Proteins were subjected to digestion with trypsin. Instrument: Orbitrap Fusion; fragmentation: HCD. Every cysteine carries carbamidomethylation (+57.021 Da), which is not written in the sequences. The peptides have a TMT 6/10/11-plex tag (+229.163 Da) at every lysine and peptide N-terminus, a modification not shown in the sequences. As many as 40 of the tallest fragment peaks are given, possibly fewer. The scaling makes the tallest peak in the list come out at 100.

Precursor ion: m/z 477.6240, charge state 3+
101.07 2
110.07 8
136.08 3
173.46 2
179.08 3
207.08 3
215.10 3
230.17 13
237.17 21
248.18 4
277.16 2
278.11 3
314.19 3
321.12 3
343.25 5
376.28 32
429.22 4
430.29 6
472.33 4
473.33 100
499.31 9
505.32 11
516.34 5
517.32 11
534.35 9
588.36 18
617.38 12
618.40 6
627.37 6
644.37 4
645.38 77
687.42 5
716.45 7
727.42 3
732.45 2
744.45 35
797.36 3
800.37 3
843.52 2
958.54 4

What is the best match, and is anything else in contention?
ISSQVVDPK
Reliability: confident
Also possible: nothing close

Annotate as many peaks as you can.
ion	m/z
immonium Q	101.07
internal VD	215.10
intact tag	230.17
y2++	237.17
b1	343.25
y1	376.28
b2	430.29
y2	473.33
b3-H2O	499.31
b3	517.32
y3	588.36
a4	617.38
b4-H2O	627.37
b4	645.38
y4	687.42
a5	716.45
b5-NH3	727.42
b5	744.45
b6	843.52
b7	958.54

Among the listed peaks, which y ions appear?
y1, y2, y3 and y4.